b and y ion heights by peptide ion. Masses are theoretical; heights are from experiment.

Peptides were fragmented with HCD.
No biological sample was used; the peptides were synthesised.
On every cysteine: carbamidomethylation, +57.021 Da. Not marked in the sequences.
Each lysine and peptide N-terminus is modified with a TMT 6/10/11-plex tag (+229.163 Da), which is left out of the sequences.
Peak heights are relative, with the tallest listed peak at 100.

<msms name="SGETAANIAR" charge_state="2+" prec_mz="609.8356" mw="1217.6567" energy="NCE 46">
<masses>175.119 246.156 317.202 359.240 374.224 473.283 503.266 544.320 604.314 615.357 675.351 716.405 746.388 860.431 902.469 973.515</masses>
<heights>100 14 16 7 8 6 34 7 49 9 74 18 53 53 8 3</heights>
<label>"y1" "y2" "b1" "y3" "b2" "y4" "b3" "y5" "b4" "y6" "b5" "y7" "b6" "b7" "y9" "b8"</label>
</msms>

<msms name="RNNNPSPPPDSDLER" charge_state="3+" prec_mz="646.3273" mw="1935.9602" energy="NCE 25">
<masses>175.119 250.661 307.682 364.704 413.230 416.196 417.246 456.746 464.722 505.272 513.249 553.799 605.291 614.357 619.305 659.839 703.355 728.400 734.332 760.868 817.410 831.384 881.932 912.485 928.437 1025.490 1112.522 1209.575 1323.618</masses>
<heights>15 2 4 20 9 3 26 100 13 11 78 6 5 2 30 48 2 5 2 46 5 11 19 37 24 53 3 7 1</heights>
<label>"y1" "b2++" "b3++" "b4++" "b5++" "y7++" "y3" "b6++" "y8++" "b7++" "y9++" "b8++" "y11++" "b3" "y5" "b10++" "b11++" "b4" "y6" "b12++" "b13++" "y7" "b14++" "b6" "y8" "y9" "y10" "y11" "y12"</label>
</msms>

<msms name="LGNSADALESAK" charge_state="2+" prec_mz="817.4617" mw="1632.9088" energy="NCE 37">
<masses>343.254 376.276 400.276 447.313 514.319 534.345 601.351 663.387 672.388 776.472 787.415 847.509 858.452 962.536 971.536 1033.573 1100.578 1120.605 1187.611 1234.648 1258.648 1291.669</masses>
<heights>39 54 17 25 25 53 20 30 13 17 100 54 35 16 24 10 27 10 12 5 7 20</heights>
<label>"b1" "y1" "b2" "y2" "b3" "y3" "b4" "y4" "b5" "y5" "b6" "y6" "b7" "y7" "b8" "y8" "b9" "y9" "b10" "y10" "b11" "y11"</label>
</msms>

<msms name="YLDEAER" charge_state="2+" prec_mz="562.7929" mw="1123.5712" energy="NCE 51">
<masses>175.119 304.162 375.199 393.234 504.241 506.318 619.268 621.345 732.352 750.387</masses>
<heights>100 7 21 44 25 17 3 68 2 11</heights>
<label>"y1" "y2" "y3" "b1" "y4" "b2" "y5" "b3" "y6" "b4"</label>
</msms>

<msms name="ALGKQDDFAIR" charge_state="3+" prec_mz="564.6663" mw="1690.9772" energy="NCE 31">
<masses>175.119 288.203 301.207 359.240 414.291 414.789 478.818 506.309 536.332 593.845 621.336 639.854 667.379 696.396 702.898 736.362 759.440 864.421</masses>
<heights>43 1 10 2 5 5 6 60 39 100 22 7 26 15 61 3 34 2</heights>
<label>"y1" "y2" "b1" "y3" "b2" "b4++" "b5++" "y4" "b6++" "b7++" "y5" "y9++" "b8++" "y10++" "b9++" "y6" "b10++" "y7"</label>
</msms>

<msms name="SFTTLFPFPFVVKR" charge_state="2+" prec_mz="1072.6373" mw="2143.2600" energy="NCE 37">
<masses>175.119 317.202 464.271 532.377 565.318 609.882 631.445 666.366 683.416 730.514 739.958 779.450 841.006 877.582 926.518 974.635 985.581 1023.571 1121.703 1170.640 1218.756 1365.824 1414.761 1478.909 1579.956 1681.004 1828.072 1970.156</masses>
<heights>13 22 19 5 23 7 3 53 5 3 1 62 1 2 51 19 5 2 7 8 100 42 1 14 11 7 4 2</heights>
<label>"y1" "b1" "b2" "y2" "b3" "y8++" "y3" "b4" "y9++" "y4" "y10++" "b5" "y12++" "y5" "b6" "y6" "b13++" "b7" "y7" "b8" "y8" "y9" "b10" "y10" "y11" "y12" "y13" "b13"</label>
</msms>

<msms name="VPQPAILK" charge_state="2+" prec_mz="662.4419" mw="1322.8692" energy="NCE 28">
<masses>329.239 376.276 385.771 426.291 489.360 498.326 554.350 602.444 673.481 722.440 770.534 835.524 948.608 995.645</masses>
<heights>100 9 7 1 9 12 8 4 1 1 22 2 1 38</heights>
<label>"b1" "y1" "y5++" "b2" "y2" "y7++" "b3" "y3" "y4" "b5" "y5" "b6" "b7" "y7"</label>
</msms>

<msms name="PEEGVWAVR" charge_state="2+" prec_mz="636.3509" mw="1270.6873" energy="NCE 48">
<masses>175.119 274.187 345.224 456.266 531.304 585.308 630.372 642.330 687.394 741.398 816.436 927.477 945.479 1097.583</masses>
<heights>100 12 10 24 9 25 4 75 20 47 9 9 2 5</heights>
<label>"y1" "y2" "y3" "b2" "y4" "b3" "y5" "b4" "y6" "b5" "y7" "b6" "y8" "b8"</label>
</msms>

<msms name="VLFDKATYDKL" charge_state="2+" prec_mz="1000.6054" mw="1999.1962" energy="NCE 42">
<masses>329.239 442.323 489.360 531.342 566.860 589.391 604.387 648.900 704.418 756.429 767.450 868.498 939.535 1061.676 1132.713 1233.761 1296.793 1411.820 1511.851</masses>
<heights>87 51 100 5 5 19 11 26 59 11 13 11 11 25 13 7 8 6 12</heights>
<label>"b1" "b2" "y2" "b5++" "b6++" "b3" "y3" "y7++" "b4" "b9++" "y4" "y5" "y6" "b5" "b6" "b7" "y7" "y8" "b9"</label>
</msms>

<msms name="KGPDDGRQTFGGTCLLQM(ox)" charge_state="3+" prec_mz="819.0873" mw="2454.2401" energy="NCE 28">
<masses>166.053 294.112 407.196 428.768 486.282 520.280 587.428 592.843 680.311 707.396 780.930 809.441 837.952 856.529 888.476 968.491 971.556 1025.033 1081.575 1145.604 1484.698</masses>
<heights>47 47 18 35 40 3 4 3 3 5 6 5 8 10 8 27 13 75 100 30 4</heights>
<label>"y1" "y2" "y3" "b4++" "b5++" "y4" "b1" "b7++" "y5" "b9++" "b10++" "b11++" "b12++" "b4" "b13++" "b14++" "b5" "b15++" "b16++" "b17++" "y13"</label>
</msms>

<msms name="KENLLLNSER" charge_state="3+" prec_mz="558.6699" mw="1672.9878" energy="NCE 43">
<masses>175.119 294.218 304.162 358.739 391.194 415.760 472.302 505.237 528.845 585.387 587.428 618.321 642.408 685.924 716.471 731.405 750.445 830.514 844.489 943.598 958.532 1056.682 1087.574</masses>
<heights>89 9 7 35 9 100 72 14 54 17 2 18 10 1 1 13 5 5 5 3 7 2 5</heights>
<label>"y1" "b1++" "y2" "b2++" "y3" "b3++" "b4++" "y4" "b5++" "b6++" "b1" "y5" "b7++" "b8++" "b2" "y6" "b9++" "b3" "y7" "b4" "y8" "b5" "y9"</label>
</msms>

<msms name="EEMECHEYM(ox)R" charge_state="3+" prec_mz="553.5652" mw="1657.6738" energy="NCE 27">
<masses>376.163 456.179 485.218 488.255 523.218 586.220 587.739 614.260 619.296 669.271 748.339 751.319 908.369</masses>
<heights>33 100 33 33 83 17 67 67 33 17 83 33 33</heights>
<label>"y5++" "y6++" "y3" "b2" "b6++" "y8++" "b7++" "y4" "b3" "b8++" "b4" "y5" "b5"</label>
</msms>

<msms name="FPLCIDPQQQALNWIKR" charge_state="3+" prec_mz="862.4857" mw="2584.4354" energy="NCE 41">
<masses>175.119 377.239 474.291 532.377 565.356 587.375 645.461 693.414 747.406 757.444 805.970 831.540 860.490 863.484 945.583 975.517 1058.667 1129.704 1257.763 1385.822 1610.933</masses>
<heights>27 100 14 10 3 33 6 7 30 6 53 10 8 5 13 45 9 16 6 5 9</heights>
<label>"y1" "b1" "b2" "y2" "y7++" "b3" "y3" "y9++" "b4" "y10++" "y11++" "y4" "b5" "y12++" "y5" "b6" "y6" "y7" "y8" "y9" "y11"</label>
</msms>

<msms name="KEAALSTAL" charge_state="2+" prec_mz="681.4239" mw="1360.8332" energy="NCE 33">
<masses>132.102 203.139 304.187 391.219 429.776 486.318 504.303 529.834 580.358 587.428 615.877 716.471 787.508 858.545 971.629 1058.661 1159.709</masses>
<heights>4 11 3 3 32 55 1 71 98 3 100 3 4 10 11 8 2</heights>
<label>"y1" "y2" "y3" "y4" "b4++" "b5++" "y5" "b6++" "b7++" "b1" "b8++" "b2" "b3" "b4" "b5" "b6" "b7"</label>
</msms>